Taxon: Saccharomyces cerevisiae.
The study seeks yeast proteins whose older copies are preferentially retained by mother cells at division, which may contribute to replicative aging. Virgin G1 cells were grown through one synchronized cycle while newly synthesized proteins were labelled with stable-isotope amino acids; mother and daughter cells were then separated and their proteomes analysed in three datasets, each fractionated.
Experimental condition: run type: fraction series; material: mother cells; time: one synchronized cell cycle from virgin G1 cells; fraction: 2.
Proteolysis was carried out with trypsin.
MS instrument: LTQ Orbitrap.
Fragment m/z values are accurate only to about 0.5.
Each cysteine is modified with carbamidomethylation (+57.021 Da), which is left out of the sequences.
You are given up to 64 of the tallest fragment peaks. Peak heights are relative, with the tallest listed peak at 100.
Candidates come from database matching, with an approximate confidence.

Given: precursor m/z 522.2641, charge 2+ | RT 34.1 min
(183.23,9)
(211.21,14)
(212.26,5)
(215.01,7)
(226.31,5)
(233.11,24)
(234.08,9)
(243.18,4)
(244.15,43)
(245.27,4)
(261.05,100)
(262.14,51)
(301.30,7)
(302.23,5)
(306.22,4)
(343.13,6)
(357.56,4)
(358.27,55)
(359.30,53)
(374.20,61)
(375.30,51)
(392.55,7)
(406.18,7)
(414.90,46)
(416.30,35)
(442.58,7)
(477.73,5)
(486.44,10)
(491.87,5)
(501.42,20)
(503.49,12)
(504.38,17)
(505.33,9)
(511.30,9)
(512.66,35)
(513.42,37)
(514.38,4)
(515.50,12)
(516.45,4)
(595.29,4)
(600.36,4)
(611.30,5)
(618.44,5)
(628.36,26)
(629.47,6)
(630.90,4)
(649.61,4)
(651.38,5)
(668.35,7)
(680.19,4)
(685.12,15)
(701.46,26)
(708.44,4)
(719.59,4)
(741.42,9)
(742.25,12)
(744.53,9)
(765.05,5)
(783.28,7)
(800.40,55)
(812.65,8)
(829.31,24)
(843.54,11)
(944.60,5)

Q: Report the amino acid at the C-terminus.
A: It is lysine (K).

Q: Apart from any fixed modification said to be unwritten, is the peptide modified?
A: The answer is no.

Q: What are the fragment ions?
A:
  215.01 b2
  226.31 y2-H2O
  244.15 y2
  343.13 b3
  416.30 y4
  511.30 b4-H2O
  513.42 precursor-H2O++
  515.50 y5
  516.45 y5 isotope
  600.36 a5
  611.30 b5-NH3
  628.36 b5
  629.47 b5 isotope
  668.35 b6-NH3
  701.46 y6
  783.28 b7-NH3
  800.40 b7
  829.31 y7
  944.60 y8

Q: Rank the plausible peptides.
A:
1) VDQWVGDPK (confidence 99%)

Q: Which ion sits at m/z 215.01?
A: m/z 215.01 is labelled b2, which refers to the first 2 residues (VD), charge 1+.

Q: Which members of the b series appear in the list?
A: b2, b3, b5 and b7.

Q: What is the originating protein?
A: Choline kinase (CKI1, P20485), residues 277 to 285.

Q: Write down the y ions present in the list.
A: y2, y4, y5, y6, y7 and y8.